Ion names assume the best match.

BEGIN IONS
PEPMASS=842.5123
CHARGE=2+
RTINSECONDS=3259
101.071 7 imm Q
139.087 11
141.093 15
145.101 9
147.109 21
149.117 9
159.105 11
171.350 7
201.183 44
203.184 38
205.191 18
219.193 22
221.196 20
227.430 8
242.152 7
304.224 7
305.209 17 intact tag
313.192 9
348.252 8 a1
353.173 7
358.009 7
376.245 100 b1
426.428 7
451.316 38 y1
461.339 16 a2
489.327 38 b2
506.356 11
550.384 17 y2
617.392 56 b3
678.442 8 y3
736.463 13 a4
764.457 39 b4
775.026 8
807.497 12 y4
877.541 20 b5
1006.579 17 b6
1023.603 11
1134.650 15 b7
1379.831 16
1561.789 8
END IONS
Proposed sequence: [iTRAQ8plex]-ALQFLEQVK[iTRAQ8plex]
ID confidence: 0.99
Matched intensity: 56%
Cleavages seen: 8 of 8
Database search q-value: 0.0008
Measured neutral mass: 1683.010 Da

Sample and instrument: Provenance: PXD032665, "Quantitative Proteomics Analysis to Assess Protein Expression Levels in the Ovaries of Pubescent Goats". The biological material was derived from Capra hircus. The protein sample was treated with trypsin for digestion. Recorded on Q Exactive HF.